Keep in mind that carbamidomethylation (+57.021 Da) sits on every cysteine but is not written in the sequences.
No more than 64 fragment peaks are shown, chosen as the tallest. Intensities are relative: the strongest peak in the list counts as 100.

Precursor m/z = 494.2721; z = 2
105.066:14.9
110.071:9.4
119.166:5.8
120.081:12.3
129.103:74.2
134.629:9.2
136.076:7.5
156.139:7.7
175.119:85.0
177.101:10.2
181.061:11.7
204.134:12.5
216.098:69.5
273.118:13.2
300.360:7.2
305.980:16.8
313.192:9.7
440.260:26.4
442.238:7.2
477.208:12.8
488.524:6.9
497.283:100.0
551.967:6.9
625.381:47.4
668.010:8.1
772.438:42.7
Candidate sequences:
1. SQFKGPAPR, 99%
Modifications: none; Elemental formula: C44H70N14O12; Calculated mass: 986.5298 Da; Backbone bonds with an ion: 5 of 8; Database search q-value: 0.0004; Source protein: Actin-related protein 2/3 complex subunit 3 (ARPC3, O15145); Position in protein: 26-34; Residues whose order the peaks leave open: S1-Q2, P6-P8
Peak assignments:
105.066:14.9 <none>
110.071:9.4 <none>
119.166:5.8 <none>
120.081:12.3 <F immonium>
129.103:74.2 <none>
134.629:9.2 <none>
136.076:7.5 <none>
156.139:7.7 <none>
175.119:85.0 <y1>
177.101:10.2 <none>
181.061:11.7 <none>
204.134:12.5 <none>
216.098:69.5 <b2>
273.118:13.2 <none>
300.360:7.2 <none>
305.980:16.8 <none>
313.192:9.7 <y6^2+>
440.260:26.4 <y4>
442.238:7.2 <y8-NH3^2+>
477.208:12.8 <none>
488.524:6.9 <none>
497.283:100.0 <y5>
551.967:6.9 <none>
625.381:47.4 <y6>
668.010:8.1 <none>
772.438:42.7 <y7>

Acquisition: The sample material stems from Homo sapiens. The sample: run type: fraction series; material: kidney cortex biopsy, pooled; fraction: gel slice 19. Proteins were subjected to digestion with trypsin. Mass spectrometer used: Q Exactive HF.